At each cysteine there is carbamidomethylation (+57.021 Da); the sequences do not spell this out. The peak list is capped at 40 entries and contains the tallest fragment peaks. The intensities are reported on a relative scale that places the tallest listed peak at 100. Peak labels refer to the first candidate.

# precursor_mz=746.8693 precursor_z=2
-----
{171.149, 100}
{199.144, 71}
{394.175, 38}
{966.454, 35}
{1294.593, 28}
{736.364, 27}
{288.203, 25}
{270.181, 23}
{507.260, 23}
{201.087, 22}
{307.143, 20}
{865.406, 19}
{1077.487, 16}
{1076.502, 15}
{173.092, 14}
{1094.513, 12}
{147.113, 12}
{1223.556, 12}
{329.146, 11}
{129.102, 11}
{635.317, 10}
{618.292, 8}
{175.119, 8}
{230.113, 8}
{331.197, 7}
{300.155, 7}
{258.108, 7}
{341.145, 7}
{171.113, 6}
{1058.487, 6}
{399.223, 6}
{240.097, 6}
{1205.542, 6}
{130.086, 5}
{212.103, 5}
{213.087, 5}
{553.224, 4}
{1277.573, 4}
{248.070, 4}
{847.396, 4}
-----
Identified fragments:
147.113 → y1
307.143 → y2
394.175 → y3
507.260 → y4
635.317 → y5
736.364 → y6
865.406 → y7
966.454 → y8
1094.513 → y9
1223.556 → y10
1294.593 → y11
199.144 → b2
270.181 → b3
399.223 → b4
129.102 → y1-H2O
130.086 → y1-NH3
618.292 → y5-NH3
847.396 → y7-H2O
1076.502 → y9-H2O
1077.487 → y9-NH3
1205.542 → y10-H2O
1277.573 → y11-NH3
171.149 → a2
171.113 → VA internal
173.092 → AE-CO internal
201.087 → AE internal
212.103 → QT-H2O internal
230.113 → QT internal
240.097 → EQ-H2O internal
248.070 → SC internal
258.108 → EQ internal
300.155 → VAE internal
329.146 → AEQ internal
ID: VVAEQTETQLSCK, near certain
Modified residues: only the fixed ones
Formula: C61H105N17O24S
Precursor error: +0.1 ppm
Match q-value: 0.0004
Measured neutral mass: 1491.724 Da
Order not fixed by the main ion series: none

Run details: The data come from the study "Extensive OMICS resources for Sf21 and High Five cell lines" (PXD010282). The study's record names Spodoptera frugiperda and Trichoplusia ni. Sample details: strain: Sf21; material: cells; extract: tryptic peptides, high pH reversed-phase prefractionated; method: MaxQuant Andromeda peak list, HCD FTMS. Cleaved with trypsin. Note that fragments of known charge are reported as if singly charged.